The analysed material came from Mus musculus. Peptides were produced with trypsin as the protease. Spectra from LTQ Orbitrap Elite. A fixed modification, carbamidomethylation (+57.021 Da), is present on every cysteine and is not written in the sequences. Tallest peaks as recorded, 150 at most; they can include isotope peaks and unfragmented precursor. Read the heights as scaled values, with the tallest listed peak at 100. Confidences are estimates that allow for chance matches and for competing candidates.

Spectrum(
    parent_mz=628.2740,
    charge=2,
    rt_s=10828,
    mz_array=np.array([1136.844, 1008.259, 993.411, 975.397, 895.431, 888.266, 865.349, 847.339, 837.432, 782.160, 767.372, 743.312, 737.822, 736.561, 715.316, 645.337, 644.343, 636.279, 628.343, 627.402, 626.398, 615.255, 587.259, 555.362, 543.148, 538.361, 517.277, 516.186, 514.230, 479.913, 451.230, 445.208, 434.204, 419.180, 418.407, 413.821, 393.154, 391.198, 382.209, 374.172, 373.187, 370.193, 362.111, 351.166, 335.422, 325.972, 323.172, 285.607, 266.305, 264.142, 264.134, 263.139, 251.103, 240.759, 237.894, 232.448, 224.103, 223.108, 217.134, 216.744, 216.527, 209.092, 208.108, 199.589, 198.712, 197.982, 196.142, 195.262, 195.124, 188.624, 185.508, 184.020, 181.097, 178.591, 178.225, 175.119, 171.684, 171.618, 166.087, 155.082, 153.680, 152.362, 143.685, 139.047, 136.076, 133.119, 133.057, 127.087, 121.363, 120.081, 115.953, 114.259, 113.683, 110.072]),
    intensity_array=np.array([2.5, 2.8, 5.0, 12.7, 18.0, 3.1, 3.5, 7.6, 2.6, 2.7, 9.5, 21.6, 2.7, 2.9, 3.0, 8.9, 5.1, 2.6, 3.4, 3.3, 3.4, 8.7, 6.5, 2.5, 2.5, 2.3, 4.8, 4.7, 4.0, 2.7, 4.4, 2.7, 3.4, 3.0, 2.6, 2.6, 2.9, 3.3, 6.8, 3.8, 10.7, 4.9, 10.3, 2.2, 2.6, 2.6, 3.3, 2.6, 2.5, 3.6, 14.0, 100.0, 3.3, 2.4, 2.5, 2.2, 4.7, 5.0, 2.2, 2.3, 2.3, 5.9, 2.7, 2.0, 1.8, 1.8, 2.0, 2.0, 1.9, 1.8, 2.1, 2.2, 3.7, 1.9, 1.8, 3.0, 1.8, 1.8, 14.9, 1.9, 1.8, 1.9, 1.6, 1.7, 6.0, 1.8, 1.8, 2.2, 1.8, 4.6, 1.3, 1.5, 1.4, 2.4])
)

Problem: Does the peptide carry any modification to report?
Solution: Yes, the peptide carries phosphorylation on S5.

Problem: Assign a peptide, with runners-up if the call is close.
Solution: {"YSPPS(ph)PGVQPF": "99%"}

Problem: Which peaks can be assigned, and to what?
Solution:
y2: 263.139
b9-H3PO4: 895.431
y1: 166.087
b9-H2O: 975.397
y3-H2O: 373.187
internal-PPS(ph): 362.111
b8-H3PO4: 767.372
internal-PPS(ph)PGV: 615.255
b8-H2O: 847.339
internal-PGVQ: 382.209
Imm-Y: 136.076
y6: 644.343
a2: 223.108
b9: 993.411
internal-PPS(ph)PG: 516.186
Imm-F: 120.081
b5-H3PO4: 514.230
y3-NH3: 374.172
y2 13C: 264.142
b8: 865.349
y3: 391.198
b2: 251.103
b4: 445.208
internal-PG-CO: 127.087
internal-PG: 155.082

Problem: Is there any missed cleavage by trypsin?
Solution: No missed sites.